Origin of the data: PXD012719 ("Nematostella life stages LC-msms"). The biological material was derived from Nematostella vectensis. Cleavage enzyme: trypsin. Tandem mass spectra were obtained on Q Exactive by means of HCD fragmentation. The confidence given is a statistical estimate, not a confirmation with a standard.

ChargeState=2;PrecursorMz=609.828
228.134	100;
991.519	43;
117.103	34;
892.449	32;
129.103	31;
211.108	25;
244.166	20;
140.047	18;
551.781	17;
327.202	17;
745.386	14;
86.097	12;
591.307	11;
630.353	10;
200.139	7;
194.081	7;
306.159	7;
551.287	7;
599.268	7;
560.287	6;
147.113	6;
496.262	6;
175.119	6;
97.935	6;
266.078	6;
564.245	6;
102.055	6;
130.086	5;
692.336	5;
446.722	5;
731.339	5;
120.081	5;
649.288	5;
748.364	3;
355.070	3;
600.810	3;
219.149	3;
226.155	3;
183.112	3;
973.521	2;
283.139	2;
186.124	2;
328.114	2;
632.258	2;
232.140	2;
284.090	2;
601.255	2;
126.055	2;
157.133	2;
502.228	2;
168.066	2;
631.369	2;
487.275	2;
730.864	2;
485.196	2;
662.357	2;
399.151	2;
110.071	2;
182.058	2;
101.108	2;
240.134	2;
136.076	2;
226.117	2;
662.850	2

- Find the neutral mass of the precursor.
  The value is 1217.641 Da, the product of (m/z − 1.00728) and 2.

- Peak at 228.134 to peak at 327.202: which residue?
  The distance between the peaks is 99.068, which fits the residue mass of valine (V), 99.068.

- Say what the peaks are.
  147.11: y1
244.17: y2
630.35: y6
745.39: y7
892.45: y8
991.52: y9
496.26: y9^2
560.29: y10^2
228.13: b2
327.20: b3
129.10: y1-H2O
130.09: y1-NH3
226.16: y2-H2O
551.29: y10-H2O^2
551.78: y10-NH3^2
211.11: b2-NH3
200.14: a2
186.12: GK internal
101.11: imm. K
120.08: imm. F

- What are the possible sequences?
  VQVFDSNGKPK [0.99]

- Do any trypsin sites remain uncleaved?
  No missed sites.

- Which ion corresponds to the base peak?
  m/z 228.134 represents b2, namely the first 2 residues (VQ), charge 1+.

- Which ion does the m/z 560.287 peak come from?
  m/z 560.287 is assigned as y10^2, that is, the last 10 residues (QVFDSNGKPK), charge 2+.

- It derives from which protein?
  Orn/DAP/Arg decarboxylase 2 N-terminal domain-containing protein (NEMVEDRAFT_v1g237274, A7SHW6), residues 343 to 353.